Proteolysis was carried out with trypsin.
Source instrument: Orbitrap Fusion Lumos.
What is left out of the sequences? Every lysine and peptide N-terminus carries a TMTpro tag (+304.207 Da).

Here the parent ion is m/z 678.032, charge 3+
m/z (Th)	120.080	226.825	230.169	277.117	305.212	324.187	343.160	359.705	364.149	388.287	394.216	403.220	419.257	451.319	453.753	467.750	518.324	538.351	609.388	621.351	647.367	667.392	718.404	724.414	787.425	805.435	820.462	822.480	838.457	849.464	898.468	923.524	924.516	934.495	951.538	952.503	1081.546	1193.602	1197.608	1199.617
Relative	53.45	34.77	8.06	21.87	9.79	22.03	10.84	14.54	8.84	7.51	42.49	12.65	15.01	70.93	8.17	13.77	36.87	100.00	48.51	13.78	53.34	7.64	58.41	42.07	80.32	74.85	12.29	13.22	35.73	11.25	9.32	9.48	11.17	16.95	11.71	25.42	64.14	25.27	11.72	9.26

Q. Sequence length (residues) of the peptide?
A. Peptide length = 13 residues.

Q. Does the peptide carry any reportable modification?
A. The answer is no.

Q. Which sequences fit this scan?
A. NVEASFELNDASK (99%)

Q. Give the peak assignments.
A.
120.080 imm(F)
277.117 internal FE
305.212 tag ion
343.160 internal LND
364.149 internal SFE
419.257 b1
451.319 y1
518.324 b2
538.351 y2
609.388 y3
647.367 b3
718.404 b4
724.414 y4
787.425 b5-18
805.435 b5
838.457 y5
934.495 b6-18
951.538 y6
952.503 b6
1081.546 b7

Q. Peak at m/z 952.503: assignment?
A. m/z 952.503, ion b6, the first 6 residues (NVEASF), charge 1+.

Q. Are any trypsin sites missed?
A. Missed sites: 0.